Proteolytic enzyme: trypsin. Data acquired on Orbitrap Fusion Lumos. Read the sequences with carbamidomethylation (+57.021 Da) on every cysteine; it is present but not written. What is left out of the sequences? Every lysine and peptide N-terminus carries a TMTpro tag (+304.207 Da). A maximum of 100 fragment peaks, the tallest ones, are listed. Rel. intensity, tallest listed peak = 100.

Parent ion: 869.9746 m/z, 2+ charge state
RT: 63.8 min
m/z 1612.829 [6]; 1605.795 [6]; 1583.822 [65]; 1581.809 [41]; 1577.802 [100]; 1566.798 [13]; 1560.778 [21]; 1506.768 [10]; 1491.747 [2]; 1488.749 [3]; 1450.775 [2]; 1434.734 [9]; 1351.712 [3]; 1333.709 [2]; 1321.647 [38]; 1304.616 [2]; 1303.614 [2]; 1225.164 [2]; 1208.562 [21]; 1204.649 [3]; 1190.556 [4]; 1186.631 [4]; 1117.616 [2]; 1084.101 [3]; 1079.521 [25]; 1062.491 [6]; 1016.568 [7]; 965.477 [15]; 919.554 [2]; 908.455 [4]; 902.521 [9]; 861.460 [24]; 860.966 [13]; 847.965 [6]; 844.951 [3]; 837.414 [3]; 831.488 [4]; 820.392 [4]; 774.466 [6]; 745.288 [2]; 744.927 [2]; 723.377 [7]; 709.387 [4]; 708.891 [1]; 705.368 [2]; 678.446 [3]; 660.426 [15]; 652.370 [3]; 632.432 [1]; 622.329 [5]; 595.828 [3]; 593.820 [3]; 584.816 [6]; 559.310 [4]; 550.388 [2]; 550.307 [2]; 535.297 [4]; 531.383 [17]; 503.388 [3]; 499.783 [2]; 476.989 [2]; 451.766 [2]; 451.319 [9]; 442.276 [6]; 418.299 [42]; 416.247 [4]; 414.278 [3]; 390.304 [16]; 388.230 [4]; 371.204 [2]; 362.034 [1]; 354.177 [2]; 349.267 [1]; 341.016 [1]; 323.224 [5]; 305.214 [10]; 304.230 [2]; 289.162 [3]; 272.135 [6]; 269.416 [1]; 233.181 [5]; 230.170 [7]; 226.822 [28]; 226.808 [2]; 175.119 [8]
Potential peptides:
1) LLENGANTSFVNR (99%)
Modified residues: only the fixed ones
Formula: C69[13C]7H124N20[15N]2O24
Monoisotopic mass: 1737.9334 Da
Precursor mass error: +0.7 ppm
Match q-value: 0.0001
Observed mass: 1737.935 Da
Order not shown by the fragments: none
Assignments: {"175.12": "y1", "289.16": "y2", "388.23": "y3", "535.30": "y4", "622.33": "y5", "723.38": "y6", "837.41": "y7", "908.46": "y8", "965.48": "y9", "1079.52": "y10", "1208.56": "y11", "1321.65": "y12", "418.30": "b1", "531.38": "b2", "660.43": "b3", "774.47": "b4", "831.49": "b5", "902.52": "b6", "1016.57": "b7", "1117.62": "b8", "1204.65": "b9", "1351.71": "b10", "1450.78": "b11", "272.14": "y2-17", "371.20": "y3-17", "705.37": "y6-18", "820.39": "y7-17", "1062.49": "y10-17", "1190.56": "y11-18", "1304.62": "y12-17", "1186.63": "b9-18", "1333.71": "b10-18", "390.30": "a1", "503.39": "a2", "632.43": "a3", "860.97": "p-18^2+", "861.46": "p-17^2+", "305.21": "tag ion"}